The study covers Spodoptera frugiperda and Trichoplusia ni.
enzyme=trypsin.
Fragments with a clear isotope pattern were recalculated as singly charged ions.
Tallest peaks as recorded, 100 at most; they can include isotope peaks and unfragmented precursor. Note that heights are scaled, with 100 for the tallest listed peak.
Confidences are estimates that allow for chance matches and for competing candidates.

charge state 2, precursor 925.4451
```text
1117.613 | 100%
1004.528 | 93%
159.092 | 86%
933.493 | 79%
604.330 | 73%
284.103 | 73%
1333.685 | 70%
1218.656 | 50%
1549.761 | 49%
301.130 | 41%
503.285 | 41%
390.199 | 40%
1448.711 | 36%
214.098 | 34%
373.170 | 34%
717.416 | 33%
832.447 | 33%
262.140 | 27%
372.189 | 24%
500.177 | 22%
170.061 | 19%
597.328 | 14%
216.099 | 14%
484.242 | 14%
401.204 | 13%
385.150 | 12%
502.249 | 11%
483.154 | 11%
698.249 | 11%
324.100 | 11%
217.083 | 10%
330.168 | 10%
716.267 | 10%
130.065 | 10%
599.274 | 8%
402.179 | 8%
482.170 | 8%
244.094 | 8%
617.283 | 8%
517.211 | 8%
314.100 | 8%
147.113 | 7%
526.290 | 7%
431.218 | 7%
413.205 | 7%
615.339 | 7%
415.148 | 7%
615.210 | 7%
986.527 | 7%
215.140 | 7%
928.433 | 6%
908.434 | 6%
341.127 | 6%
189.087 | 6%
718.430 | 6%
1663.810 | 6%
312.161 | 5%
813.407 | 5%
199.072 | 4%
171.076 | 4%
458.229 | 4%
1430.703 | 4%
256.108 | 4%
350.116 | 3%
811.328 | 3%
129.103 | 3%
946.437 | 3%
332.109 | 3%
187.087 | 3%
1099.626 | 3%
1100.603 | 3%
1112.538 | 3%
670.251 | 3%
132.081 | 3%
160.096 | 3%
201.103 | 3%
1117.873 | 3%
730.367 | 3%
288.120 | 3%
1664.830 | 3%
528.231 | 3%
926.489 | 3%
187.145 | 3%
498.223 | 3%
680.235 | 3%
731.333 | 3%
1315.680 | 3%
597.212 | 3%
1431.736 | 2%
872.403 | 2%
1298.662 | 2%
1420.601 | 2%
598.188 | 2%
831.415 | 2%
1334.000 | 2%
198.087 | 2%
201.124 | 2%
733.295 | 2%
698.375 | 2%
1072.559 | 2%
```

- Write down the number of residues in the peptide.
  It contains 16 residues.

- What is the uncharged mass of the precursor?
  That works out to 1848.876 Da: (m/z − 1.00728) × 2.

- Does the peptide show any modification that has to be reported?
  Yes, the peptide carries deamidation on N5.

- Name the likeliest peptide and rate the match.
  {"WNTDN[Deamidated]TLATDITIQDK": 0.99}

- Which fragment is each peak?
  y1+ at 147.113, y2+ at 262.140, y3+ at 390.199, y4+ at 503.285, y5+ at 604.330, y6+ at 717.416, y7+ at 832.447, y8+ at 933.493, y9+ at 1004.528, y10+ at 1117.613, y11+ at 1218.656, y12+ at 1333.685, y13+ at 1448.711, y14+ at 1549.761, y15+ at 1663.810, b2+ at 301.130, b3+ at 402.179, b4+ at 517.211, y1-H2O+ at 129.103, y3-H2O+ at 372.189, y3-NH3+ at 373.170, y9-H2O+ at 986.527, y12-H2O+ at 1315.680, y13-H2O+ at 1430.703, b2-NH3+ at 284.103, b3-NH3+ at 385.150, b4-NH3+ at 500.177, b5-NH3+ at 615.210, int. TL-CO at 187.145, int. TD-CO at 189.087, int. NT-H2O at 198.087, int. TD-H2O at 199.072, int. TL at 215.140, int. NT at 216.099, int. TD at 217.083, int. QD at 244.094, int. ATD at 288.120, int. TDN[Deamidated]-H2O at 314.100, int. N[Deamidated]TL at 330.168, int. TDN[Deamidated] at 332.109, int. N[Deamidated]TLA at 401.204, int. TIQD at 458.229, imm W at 159.092, imm W isotope at 160.096

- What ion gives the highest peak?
  m/z: 1117.613 | Ion: y10+ | Description: the last 10 residues (LATDITIQDK), charge 1+

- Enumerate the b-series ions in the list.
  b2, b3 and b4.